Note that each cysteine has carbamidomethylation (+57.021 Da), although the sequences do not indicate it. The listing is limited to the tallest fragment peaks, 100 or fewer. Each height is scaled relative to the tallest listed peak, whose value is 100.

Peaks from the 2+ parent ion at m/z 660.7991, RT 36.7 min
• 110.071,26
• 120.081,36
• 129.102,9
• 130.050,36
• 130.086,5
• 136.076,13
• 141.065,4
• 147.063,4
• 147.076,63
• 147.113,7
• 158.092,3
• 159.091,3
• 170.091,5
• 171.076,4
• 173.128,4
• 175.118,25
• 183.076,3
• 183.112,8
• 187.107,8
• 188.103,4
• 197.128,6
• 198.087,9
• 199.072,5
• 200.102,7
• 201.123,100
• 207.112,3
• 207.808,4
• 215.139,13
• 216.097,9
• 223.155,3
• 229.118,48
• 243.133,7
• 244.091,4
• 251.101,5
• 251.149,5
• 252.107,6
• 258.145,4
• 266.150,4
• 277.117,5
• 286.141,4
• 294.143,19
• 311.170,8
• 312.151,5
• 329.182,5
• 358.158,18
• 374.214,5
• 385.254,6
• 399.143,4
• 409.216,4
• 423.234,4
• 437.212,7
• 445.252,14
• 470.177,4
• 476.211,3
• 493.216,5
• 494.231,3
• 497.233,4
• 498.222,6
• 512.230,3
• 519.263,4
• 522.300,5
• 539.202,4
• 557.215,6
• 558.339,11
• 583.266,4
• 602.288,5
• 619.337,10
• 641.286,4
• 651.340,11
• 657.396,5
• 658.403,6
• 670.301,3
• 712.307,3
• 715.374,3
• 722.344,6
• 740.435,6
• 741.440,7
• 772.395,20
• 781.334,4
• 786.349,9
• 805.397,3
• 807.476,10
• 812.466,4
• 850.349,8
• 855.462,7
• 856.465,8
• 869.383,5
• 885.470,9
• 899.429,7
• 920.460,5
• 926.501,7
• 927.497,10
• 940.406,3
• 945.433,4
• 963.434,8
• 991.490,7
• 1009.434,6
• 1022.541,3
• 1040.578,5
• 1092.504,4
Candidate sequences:
1. DLELGGHM(+15.99)ASFQ 99%
Theoretical neutral mass: 1319.5816 Da
Explained intensity: 48%
Bonds covered: 8 of 11
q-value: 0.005
Cleavage: one end was not made by the enzyme
Fragment assignments:
* 201.123 = a2
* 147.076 = y1
* 229.118 = b2
* 130.050 = y1-NH3
* 120.081 = Imm-F
* 110.071 = Imm-H
* 294.143 = y2
* 358.158 = b3
* 215.139 = int(LE-CO)
* 786.349 = y8-CH4SO
* 850.349 = y8
* 963.434 = y9
* 243.133 = int(LE)
* 899.429 = y9-CH4SO
* 1009.434 = b10-H2O
* 722.344 = b7
* 252.107 = int(GGH)
* 869.383 = b8
* 277.117 = y2-NH3
* 945.433 = y9-H2O
* 399.143 = int(GGHM(+15.99))
* 940.406 = b9

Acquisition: Protein digestion was performed with trypsin. Precursors were fragmented using HCD; instrument: Q Exactive.